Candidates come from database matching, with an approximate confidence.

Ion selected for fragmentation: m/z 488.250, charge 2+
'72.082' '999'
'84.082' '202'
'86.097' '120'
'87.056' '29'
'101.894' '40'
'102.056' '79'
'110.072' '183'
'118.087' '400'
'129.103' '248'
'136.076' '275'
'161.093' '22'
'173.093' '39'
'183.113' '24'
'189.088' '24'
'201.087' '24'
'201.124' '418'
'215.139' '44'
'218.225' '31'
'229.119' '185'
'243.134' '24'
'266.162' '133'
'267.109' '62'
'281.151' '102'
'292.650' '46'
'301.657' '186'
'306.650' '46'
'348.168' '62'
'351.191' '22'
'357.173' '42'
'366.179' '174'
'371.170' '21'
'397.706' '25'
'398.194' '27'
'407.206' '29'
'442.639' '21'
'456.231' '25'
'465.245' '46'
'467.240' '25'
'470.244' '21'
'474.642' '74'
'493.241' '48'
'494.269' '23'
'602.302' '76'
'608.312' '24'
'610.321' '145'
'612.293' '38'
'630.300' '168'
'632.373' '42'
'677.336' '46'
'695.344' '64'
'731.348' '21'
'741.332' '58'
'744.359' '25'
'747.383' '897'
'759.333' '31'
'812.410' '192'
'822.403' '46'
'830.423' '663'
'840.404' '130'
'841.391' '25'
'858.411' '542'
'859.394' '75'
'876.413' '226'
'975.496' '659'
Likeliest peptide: VEHKGGSYV [99%]
Mods: none; Formula: C43H66N12O14; Calculated mass: 974.4821 Da; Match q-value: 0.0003; Species: Homo sapiens; Precursor neutral mass: 974.485 Da
Annotation:
'72.082' '999' [immonium V]
'84.082' '202' [immonium K-NH3]
'86.097' '120' [unassigned]
'87.056' '29' [unassigned]
'101.894' '40' [unassigned]
'102.056' '79' [immonium E]
'110.072' '183' [immonium H]
'118.087' '400' [y1]
'129.103' '248' [unassigned]
'136.076' '275' [immonium Y]
'161.093' '22' [unassigned]
'173.093' '39' [unassigned]
'183.113' '24' [unassigned]
'189.088' '24' [unassigned]
'201.087' '24' [unassigned]
'201.124' '418' [a2]
'215.139' '44' [unassigned]
'218.225' '31' [unassigned]
'229.119' '185' [b2]
'243.134' '24' [unassigned]
'266.162' '133' [int. HK]
'267.109' '62' [int. EH]
'281.151' '102' [y2]
'292.650' '46' [unassigned]
'301.657' '186' [unassigned]
'306.650' '46' [unassigned]
'348.168' '62' [b3-H2O]
'351.191' '22' [unassigned]
'357.173' '42' [unassigned]
'366.179' '174' [b3]
'371.170' '21' [unassigned]
'397.706' '25' [unassigned]
'398.194' '27' [unassigned]
'407.206' '29' [unassigned]
'442.639' '21' [unassigned]
'456.231' '25' [unassigned]
'465.245' '46' [unassigned]
'467.240' '25' [unassigned]
'470.244' '21' [unassigned]
'474.642' '74' [unassigned]
'493.241' '48' [unassigned]
'494.269' '23' [b4]
'602.302' '76' [unassigned]
'608.312' '24' [b6]
'610.321' '145' [y6]
'612.293' '38' [unassigned]
'630.300' '168' [unassigned]
'632.373' '42' [unassigned]
'677.336' '46' [b7-H2O]
'695.344' '64' [b7]
'731.348' '21' [unassigned]
'741.332' '58' [unassigned]
'744.359' '25' [unassigned]
'747.383' '897' [y7]
'759.333' '31' [unassigned]
'812.410' '192' [unassigned]
'822.403' '46' [unassigned]
'830.423' '663' [unassigned]
'840.404' '130' [b8-H2O]
'841.391' '25' [b8-NH3]
'858.411' '542' [b8]
'859.394' '75' [y8-NH3]
'876.413' '226' [y8]
'975.496' '659' [prec]

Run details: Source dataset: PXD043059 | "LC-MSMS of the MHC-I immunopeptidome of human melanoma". The sample is from Homo sapiens. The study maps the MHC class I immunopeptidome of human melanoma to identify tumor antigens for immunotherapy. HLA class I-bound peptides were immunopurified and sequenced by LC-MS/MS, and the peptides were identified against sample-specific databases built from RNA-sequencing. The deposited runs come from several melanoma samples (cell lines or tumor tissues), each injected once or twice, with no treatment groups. Conditions of this sample: extract: MHC class I immunoprecipitated peptides. Note that the peptides were measured with no protease digestion. What were the spectra measured on? orbitrap.